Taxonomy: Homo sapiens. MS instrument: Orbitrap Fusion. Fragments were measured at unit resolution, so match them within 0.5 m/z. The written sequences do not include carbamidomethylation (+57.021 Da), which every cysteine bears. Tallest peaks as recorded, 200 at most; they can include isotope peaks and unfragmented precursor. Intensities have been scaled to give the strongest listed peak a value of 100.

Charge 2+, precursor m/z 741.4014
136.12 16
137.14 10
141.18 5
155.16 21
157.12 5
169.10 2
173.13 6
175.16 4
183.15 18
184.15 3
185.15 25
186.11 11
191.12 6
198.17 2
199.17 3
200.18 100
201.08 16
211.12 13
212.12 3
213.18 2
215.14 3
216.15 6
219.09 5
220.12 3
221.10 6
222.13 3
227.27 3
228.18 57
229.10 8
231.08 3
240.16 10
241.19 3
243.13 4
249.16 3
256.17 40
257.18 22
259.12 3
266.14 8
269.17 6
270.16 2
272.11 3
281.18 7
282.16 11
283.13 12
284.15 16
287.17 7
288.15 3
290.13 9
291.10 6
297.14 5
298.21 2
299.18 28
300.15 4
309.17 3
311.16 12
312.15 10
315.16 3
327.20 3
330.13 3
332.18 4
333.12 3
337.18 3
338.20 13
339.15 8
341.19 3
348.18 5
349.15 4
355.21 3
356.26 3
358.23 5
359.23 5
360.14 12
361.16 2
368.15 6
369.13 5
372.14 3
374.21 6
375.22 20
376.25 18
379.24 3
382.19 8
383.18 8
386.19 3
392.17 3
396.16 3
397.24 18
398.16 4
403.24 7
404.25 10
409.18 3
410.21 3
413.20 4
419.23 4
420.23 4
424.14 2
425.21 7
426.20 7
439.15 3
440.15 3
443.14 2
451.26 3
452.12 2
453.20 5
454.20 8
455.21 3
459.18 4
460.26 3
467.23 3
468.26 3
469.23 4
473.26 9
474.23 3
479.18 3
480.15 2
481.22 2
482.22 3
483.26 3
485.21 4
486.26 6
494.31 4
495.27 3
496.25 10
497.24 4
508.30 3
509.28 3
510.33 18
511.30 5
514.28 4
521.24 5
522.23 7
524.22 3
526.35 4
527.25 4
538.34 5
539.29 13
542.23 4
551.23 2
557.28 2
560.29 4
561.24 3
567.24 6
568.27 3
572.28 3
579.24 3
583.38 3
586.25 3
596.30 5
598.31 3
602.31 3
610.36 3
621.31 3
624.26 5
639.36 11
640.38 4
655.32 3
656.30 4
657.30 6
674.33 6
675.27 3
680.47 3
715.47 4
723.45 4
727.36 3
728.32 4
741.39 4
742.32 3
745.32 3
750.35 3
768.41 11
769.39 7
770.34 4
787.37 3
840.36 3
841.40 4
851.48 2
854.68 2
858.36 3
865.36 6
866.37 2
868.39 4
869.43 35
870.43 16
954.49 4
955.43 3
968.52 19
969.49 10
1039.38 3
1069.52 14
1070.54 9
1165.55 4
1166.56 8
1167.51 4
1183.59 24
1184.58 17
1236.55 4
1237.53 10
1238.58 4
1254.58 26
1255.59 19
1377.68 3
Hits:
* NLANTVTEEILEK(+8) 0.99
Modified residues: a heavy SILAC label on K13
Formula: C57[13C]6H108N14[15N]2O24
Mass error: +1.2 ppm
Explained intensity: 40%
Bond coverage: 11 of 12
Observed mass: 1480.788 Da
What each peak is: 200.18 a2 | 228.18 b2 | 869.43 y7 | 299.18 b3 | 1254.58 y11 | 1183.59 y10 | 155.16 y1 | 968.52 y8 | 1255.59 y11 M+1 | 397.24 y3 | 510.33 y4 | 1184.58 y10 M+1 | 284.15 y2 | 870.43 y7 M+1 | 1069.52 y9 | 211.12 b2-NH3 | 282.16 b3-NH3 | 639.36 y5 | 768.41 y6 | 969.49 y8 M+1 | 496.25 b5-H2O | 1070.54 y9 M+1 | 266.14 y2-H2O | 1166.56 y10-NH3 | 281.18 b3-H2O | 769.39 y6 M+1 | 486.26 a5 | 511.30 y4 M+1 | 596.30 b6-NH3 | 413.20 b4 | 398.16 y3 M+1 | 640.38 y5 M+1 | 1167.51 y10-NH3 M+1 | 514.28 b5 | 396.16 b4-NH3 | 750.35 y6-H2O | 379.24 y3-H2O | 621.31 y5-H2O | 851.48 y7-H2O